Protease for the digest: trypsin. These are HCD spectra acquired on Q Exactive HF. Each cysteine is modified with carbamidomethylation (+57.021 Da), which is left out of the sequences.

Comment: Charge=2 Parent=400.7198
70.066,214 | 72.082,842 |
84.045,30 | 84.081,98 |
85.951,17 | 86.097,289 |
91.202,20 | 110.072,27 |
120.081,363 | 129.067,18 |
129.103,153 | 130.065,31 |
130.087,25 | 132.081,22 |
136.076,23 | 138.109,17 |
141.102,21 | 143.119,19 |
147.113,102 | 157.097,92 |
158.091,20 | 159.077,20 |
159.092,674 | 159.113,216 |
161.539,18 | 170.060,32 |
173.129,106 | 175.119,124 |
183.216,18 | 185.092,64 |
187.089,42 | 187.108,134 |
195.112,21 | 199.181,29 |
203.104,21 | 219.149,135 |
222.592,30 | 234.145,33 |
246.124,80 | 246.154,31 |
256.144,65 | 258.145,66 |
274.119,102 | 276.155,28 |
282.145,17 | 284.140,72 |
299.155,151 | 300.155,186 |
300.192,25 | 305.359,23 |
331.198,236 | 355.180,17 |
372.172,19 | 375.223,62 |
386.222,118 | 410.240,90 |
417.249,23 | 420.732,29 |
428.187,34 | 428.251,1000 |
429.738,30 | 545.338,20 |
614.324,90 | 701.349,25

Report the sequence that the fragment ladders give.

The precursor, m/z 400.7198 with charge state 2+, has neutral mass 799.425 Da.

The y ladder begins at 19.018 (water plus a proton) and is read from the C-terminus:
y1 147.113: +128.095 = K
y2 234.145: +87.032 = S
y3 331.198: +97.053 = P
y4 428.251: +97.053 = P
y5 614.324: +186.073 = W
Between the last y ion and the whole peptide (MH+): 186.11 = a gap (could be S + V, in either order)

The steps fix <gap 186.11>WPPSK, where a mass stands for residues that they leave open.

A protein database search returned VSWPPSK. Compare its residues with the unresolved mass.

VS accounts for the 186.11 gap (calc. 186.100).
Calculated mass 799.423 Da; observed 799.425 Da.

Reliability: 99%
Annotation:
- 428.251: y4
- 72.082: imm. V
- 159.092: imm. W
- 331.198: y3
- 159.113: a2
- 70.066: imm. P
- 129.103: y1-18
- 299.155: y5-17^2
- 187.108: b2
- 147.113: y1
- 274.119: int(SW)
- 84.081: imm. K-17
- 157.097: int(PS-28)
- 410.240: y4-18
- 614.324: y5
- 246.124: int(SW-28)
- 284.140: int(WP)
- 256.144: int(WP-28)
- 185.092: int(PS)
- 234.145: y2
- 130.087: y1-17
- 195.112: int(PP)
- 355.180: b3-18
- 282.145: int(PPS)